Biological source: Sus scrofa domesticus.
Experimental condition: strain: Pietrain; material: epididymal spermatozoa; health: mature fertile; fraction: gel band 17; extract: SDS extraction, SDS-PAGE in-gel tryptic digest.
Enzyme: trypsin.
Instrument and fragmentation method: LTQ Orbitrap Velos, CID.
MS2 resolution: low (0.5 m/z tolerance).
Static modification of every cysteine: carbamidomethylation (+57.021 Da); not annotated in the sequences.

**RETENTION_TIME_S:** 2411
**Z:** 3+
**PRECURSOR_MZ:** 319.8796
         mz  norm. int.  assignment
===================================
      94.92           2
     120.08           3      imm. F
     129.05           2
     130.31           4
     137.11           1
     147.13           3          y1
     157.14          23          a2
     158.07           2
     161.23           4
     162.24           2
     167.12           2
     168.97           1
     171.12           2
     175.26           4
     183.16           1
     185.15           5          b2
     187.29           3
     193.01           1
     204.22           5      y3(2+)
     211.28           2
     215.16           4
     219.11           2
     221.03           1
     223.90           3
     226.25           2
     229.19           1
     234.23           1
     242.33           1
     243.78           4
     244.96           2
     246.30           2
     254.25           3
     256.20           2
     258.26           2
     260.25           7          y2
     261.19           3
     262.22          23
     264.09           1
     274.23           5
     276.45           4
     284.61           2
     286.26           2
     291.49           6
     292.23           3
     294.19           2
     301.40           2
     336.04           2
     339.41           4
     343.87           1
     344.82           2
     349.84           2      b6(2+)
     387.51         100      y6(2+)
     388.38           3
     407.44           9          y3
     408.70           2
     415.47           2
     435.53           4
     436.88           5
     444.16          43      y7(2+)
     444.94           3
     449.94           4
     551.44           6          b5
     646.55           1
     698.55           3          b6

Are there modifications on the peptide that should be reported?
No modification to report.

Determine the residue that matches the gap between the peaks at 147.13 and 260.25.
The distance between the peaks is 113.12, which fits the residue mass of leucine or isoleucine (L/I), 113.08.

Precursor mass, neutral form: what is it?
With 1.00728 as the proton mass, (m/z − 1.00728) × 3 = 956.617 Da.

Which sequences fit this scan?
AIRPLFLK
Posterior probability: 99%